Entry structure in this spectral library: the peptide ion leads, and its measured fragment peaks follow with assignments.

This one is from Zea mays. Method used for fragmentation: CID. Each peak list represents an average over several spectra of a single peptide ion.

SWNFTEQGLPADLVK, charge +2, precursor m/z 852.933
BEGIN PEAKS
[274.114] 13 [b2]
[388.155] 27 [b3]
[392.175] 22
[496.271] 7 [internal-PADLV]
[507.225] 13 [a4]
[535.222] 19 [b4]
[616.306] 35
[618.260] 14 [b5-18]
[636.269] 19 [b5]
[642.372] 100 [y6]
[657.848] 30
[716.368] 9 [y13(2+)]
[716.867] 11 [y13(2+) iso1]
[717.372] 18 [y13(2+) iso2]
[739.372] 22
[747.302] 12 [b6-18]
[748.346] 11
[755.455] 13 [y7]
[762.384] 39
[763.377] 7
[765.309] 12 [b6]
[773.405] 19
[812.479] 55 [y8]
[843.915] 11 [p-18(2+)]
[844.412] 25 [p-17(2+)]
[845.428] 32
[854.944] 10
[855.404] 25
[893.366] 11 [b7]
[923.512] 12 [y9-17]
[940.535] 32 [y9]
[958.515] 14
[1046.448] 9 [b9-17]
[1063.469] 18 [b9]
[1069.575] 31 [y10]
[1170.623] 32 [y11]
[1201.599] 35
[1317.694] 10 [y12]
END PEAKS
Estimated confidence: 0.99

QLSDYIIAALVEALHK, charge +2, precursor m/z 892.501
BEGIN PEAKS
[426.189] 16 [b4-18]
[427.173] 22 [b4-17]
[444.202] 18 [b4]
[562.246] 18
[579.270] 22 [a5]
[589.253] 10 [b5-18]
[590.236] 40 [b5-17]
[597.320] 22 [y5]
[607.262] 38 [b5]
[675.326] 19
[692.353] 17 [a6]
[696.395] 28 [y6]
[702.333] 11 [b6-18]
[703.321] 38 [b6-17]
[720.346] 49 [b6]
[809.476] 26 [y7]
[833.430] 20 [b7]
[880.512] 56 [y8]
[883.484] 73 [p-18(2+)]
[883.982] 100 [p-17(2+)]
[887.447] 15 [b8-17]
[951.549] 79 [y9]
[1064.633] 74 [y10]
[1177.721] 18 [y11]
[1542.825] 11 [y14]
END PEAKS
Estimated confidence: 0.99